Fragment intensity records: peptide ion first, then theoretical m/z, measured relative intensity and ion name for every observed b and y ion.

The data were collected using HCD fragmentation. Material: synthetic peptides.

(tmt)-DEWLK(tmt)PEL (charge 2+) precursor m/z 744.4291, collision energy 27
#1 345.197|160 "b1+"
#2 358.197|130 "y3+"
#3 474.240|180 "b2+"
#4 565.834|999 "b5++"
#5 614.361|20 "b6++"
#6 660.319|80 "b3+"
#7 678.882|410 "b7++"
#8 715.455|130 "y4+"
#9 773.403|100 "b4+"
#10 828.539|50 "y5+"
#11 1014.619|70 "y6+"
#12 1130.661|50 "b5+"
#13 1143.661|40 "y7+"

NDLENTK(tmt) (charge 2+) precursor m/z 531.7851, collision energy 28
#1 230.077|619 "b2+"
#2 343.161|719 "b3+"
#3 360.708|40 "y4++"
#4 376.276|450 "y1+"
#5 417.250|160 "y5++"
#6 472.204|260 "b4+"
#7 477.323|340 "y2+"
#8 586.247|50 "b5+"
#9 591.366|999 "y3+"
#10 687.294|30 "b6+"
#11 720.409|869 "y4+"
#12 833.493|170 "y5+"

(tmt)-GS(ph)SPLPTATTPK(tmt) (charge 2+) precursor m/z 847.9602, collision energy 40
#1 287.192|220 "b1+"
#2 376.276|270 "y1+"
#3 454.190|20 "b2+"
#4 473.328|999 "y2+"
#5 574.376|120 "y3+"
#6 675.424|90 "y4+"
#7 746.461|70 "y5+"
#8 751.359|60 "b5+"
#9 944.561|140 "y7+"
#10 1154.698|20 "y9+"

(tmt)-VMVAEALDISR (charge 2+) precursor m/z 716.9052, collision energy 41
#1 175.119|549 "y1+"
#2 262.151|150 "y2+"
#3 329.239|589 "b1+"
#4 375.235|999 "y3+"
#5 402.217|20 "y7++"
#6 460.279|529 "b2+"
#7 490.262|80 "y4+"
#8 559.348|340 "b3+"
#9 603.346|50 "y5+"
#10 630.385|350 "b4+"
#11 674.383|250 "y6+"
#12 759.427|460 "b5+"
#13 803.426|50 "y7+"
#14 830.464|350 "b6+"
#15 874.463|160 "y8+"
#16 943.548|70 "b7+"
#17 973.531|140 "y9+"
#18 1058.575|260 "b8+"
#19 1104.572|250 "y10+"

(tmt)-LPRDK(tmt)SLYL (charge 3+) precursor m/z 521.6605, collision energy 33
#1 132.102|326 "y1+"
#2 295.165|693 "y2+"
#3 298.708|184 "b3++"
#4 343.254|632 "b1+"
#5 356.221|673 "b4++"
#6 610.864|999 "y8++"
#7 634.908|143 "b7++"
#8 716.440|184 "b8++"
#9 852.539|204 "y5+"
#10 967.566|82 "y6+"

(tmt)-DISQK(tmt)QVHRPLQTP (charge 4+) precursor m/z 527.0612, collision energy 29
#1 116.071|509 "y1+"
#2 217.118|170 "y2+"
#3 345.197|20 "b1+"
#4 458.281|20 "b2+"
#5 465.610|10 "b8+++"
#6 515.818|90 "b5++"
#7 517.644|100 "b9+++"
#8 545.313|20 "b3+"
#9 579.848|90 "b6++"
#10 587.683|170 "y13+++"
#11 629.382|50 "b7++"
#12 630.376|999 "b12+++"
#13 664.058|639 "b13+++"
#14 711.415|10 "y6+"
#15 848.474|30 "y7+"

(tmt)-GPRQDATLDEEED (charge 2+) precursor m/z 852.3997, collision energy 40
#1 134.045|120 "y1+"
#2 263.087|20 "y2+"
#3 287.192|60 "b1+"
#4 427.738|70 "b6++"
#5 478.262|180 "b7++"
#6 534.804|90 "b8++"
#7 540.346|50 "b3+"
#8 592.317|999 "b9++"
#9 656.838|220 "b10++"
#10 668.404|20 "b4+"
#11 721.360|140 "b11++"
#12 783.431|170 "b5+"
#13 785.881|30 "b12++"
#14 854.468|30 "b6+"
#15 955.516|60 "b7+"
#16 1068.600|20 "b8+"
#17 1183.627|170 "b9+"
#18 1312.669|40 "b10+"

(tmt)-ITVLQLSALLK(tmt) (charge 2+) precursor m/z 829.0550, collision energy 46
#1 343.254|689 "b1+"
#2 376.276|509 "y1+"
#3 444.302|999 "b2+"
#4 489.360|280 "y2+"
#5 543.370|689 "b3+"
#6 602.444|150 "y3+"
#7 656.454|460 "b4+"
#8 673.481|210 "y4+"
#9 760.513|140 "y5+"
#10 784.513|360 "b5+"
#11 873.597|70 "y6+"
#12 897.597|90 "b6+"
#13 984.629|100 "b7+"
#14 1001.656|30 "y7+"
#15 1055.666|20 "b8+"
#16 1114.740|10 "y8+"

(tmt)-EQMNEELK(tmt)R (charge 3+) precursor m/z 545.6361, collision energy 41
#1 175.119|999 "y1+"
#2 266.692|40 "y2++"
#3 323.234|310 "y3++"
#4 359.213|400 "b1+"
#5 387.755|350 "y4++"
#6 452.277|80 "y5++"
#7 487.271|769 "b2+"
#8 509.298|70 "y6++"
#9 532.377|40 "y2+"
#10 574.818|120 "y7++"
#11 618.312|390 "b3+"
#12 638.848|300 "y8++"
#13 645.461|50 "y3+"
#14 732.355|470 "b4+"
#15 774.503|60 "y4+"
#16 861.397|290 "b5+"
#17 903.546|40 "y5+"
#18 990.440|300 "b6+"
#19 1017.589|110 "y6+"
#20 1103.524|130 "b7+"
#21 1148.630|50 "y7+"

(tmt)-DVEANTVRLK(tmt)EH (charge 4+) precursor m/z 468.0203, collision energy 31
#1 156.077|999 "y1+"
#2 345.197|400 "b1+"
#3 371.231|50 "y7+++"
#4 409.245|110 "y8+++"
#5 444.266|809 "b2+"
#6 456.285|170 "y5++"
#7 505.819|380 "y6++"
#8 528.987|80 "b10+++"
#9 556.343|749 "y7++"
#10 572.002|699 "b11+++"
#11 573.308|889 "b3+"
#12 613.364|859 "y8++"
#13 644.345|260 "b4+"
#14 648.883|509 "y9++"
#15 713.404|50 "y10++"
#16 758.388|70 "b5+"